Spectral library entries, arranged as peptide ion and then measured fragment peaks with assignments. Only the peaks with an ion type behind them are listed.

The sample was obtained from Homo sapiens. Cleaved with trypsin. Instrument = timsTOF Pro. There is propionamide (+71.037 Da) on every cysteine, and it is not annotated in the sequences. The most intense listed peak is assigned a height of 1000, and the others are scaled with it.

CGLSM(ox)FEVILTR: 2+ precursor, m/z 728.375
[232.0754:256] = b2
[276.1704:378] = y2
[317.1630:445] = a3
[345.1595:513] = b3
[389.2535:580] = y3
[432.1869:241] = b4
[502.3326:344] = y4
[523.2258:177] = internal M(ox)FEV
[601.4020:505] = y5
[696.3749:1000] = parent-CH4SO++
[730.4402:368] = y6
[877.5204:824] = y7
[1024.5497:398] = y8
[1047.5874:354] = y9-CH4SO
[1111.5800:776] = y9
Posterior probability: 99%

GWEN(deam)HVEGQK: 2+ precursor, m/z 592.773
[332.1926:291] = y3
[461.2369:253] = y4
[481.2052:313] = internal EN(deam)HV
[555.7501:212] = y9-NH3++
[560.3076:453] = y5
[583.7753:217] = parent-H2O++
[597.2430:346] = a5
[625.2394:485] = b5
[697.3646:606] = y6
[724.3028:500] = b6
[812.3874:757] = y7
[923.4180:239] = y8-H2O
[941.4367:1000] = y8
Posterior probability: 99%

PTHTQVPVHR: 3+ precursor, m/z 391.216
[254.6575:48] = y4++
[295.1505:37] = y2-NH3
[312.1795:113] = y2
[322.1510:40] = internal THT-H2O
[334.1890:62] = internal PVH
[340.1612:50] = internal THT
[394.2242:50] = y3-NH3
[411.2514:204] = y3
[419.2053:103] = b4-H2O
[437.2204:35] = b4
[491.2771:77] = y4-NH3
[508.3002:1000] = y4
[547.2607:96] = b5-H2O
[565.2731:179] = b5
[607.3723:121] = y5
[664.3417:77] = b6
[718.4047:49] = y6-NH3
[819.4383:58] = y7-NH3
[836.4747:143] = y7
Posterior probability: 99%